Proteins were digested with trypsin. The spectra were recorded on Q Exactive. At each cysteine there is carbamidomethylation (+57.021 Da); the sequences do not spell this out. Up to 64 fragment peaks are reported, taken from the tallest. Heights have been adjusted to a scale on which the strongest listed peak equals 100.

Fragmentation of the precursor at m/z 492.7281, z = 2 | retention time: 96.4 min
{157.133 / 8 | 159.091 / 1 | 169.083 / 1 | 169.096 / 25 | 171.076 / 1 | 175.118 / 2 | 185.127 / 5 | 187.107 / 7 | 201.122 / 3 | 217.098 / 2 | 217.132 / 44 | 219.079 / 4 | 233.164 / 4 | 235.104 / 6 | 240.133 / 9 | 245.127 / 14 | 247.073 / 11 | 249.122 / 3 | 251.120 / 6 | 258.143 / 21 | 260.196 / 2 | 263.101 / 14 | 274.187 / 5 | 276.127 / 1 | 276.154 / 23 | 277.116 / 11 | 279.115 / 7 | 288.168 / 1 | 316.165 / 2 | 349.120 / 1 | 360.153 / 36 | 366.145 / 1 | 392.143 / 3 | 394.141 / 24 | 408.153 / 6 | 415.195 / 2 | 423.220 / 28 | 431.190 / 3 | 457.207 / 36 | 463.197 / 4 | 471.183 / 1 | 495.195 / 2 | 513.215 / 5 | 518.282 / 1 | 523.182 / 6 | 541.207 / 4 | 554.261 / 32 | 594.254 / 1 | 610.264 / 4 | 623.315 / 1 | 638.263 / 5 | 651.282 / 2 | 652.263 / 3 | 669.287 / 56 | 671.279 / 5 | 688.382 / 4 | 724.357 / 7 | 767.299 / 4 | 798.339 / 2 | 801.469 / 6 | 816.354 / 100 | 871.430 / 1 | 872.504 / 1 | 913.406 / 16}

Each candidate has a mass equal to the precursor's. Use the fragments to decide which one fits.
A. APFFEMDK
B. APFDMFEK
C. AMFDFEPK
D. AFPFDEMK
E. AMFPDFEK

Choice B (APFDMFEK). b and y ion matches: 6 for A, 10 for B, 2 for C, 4 for D and 4 for E.

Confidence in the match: 99%
Fragment annotation:
m/z 816.354: y6
m/z 669.287: y5
m/z 217.132: internal PF-28
m/z 360.153: internal PFD
m/z 457.207: y7^2
m/z 554.261: y4
m/z 423.220: y3
m/z 169.096: b2
m/z 394.141: internal FDM
m/z 276.154: y2
m/z 258.143: y2-18
m/z 913.406: y7
m/z 245.127: internal PF
m/z 263.101: internal FD
m/z 277.116: internal FE
m/z 247.073: internal DM
m/z 279.115: internal MF
m/z 408.153: internal MFE
m/z 251.120: internal MF-28
m/z 523.182: internal DMFE
m/z 638.263: internal PFDMF
m/z 767.299: internal PFDMFE
m/z 219.079: internal DM-28
m/z 541.207: internal FDMF
m/z 249.122: internal FE-28
m/z 652.263: y5-17
m/z 431.190: b4
m/z 798.339: y6-18
m/z 316.165: b3
m/z 651.282: y5-18
m/z 288.168: a3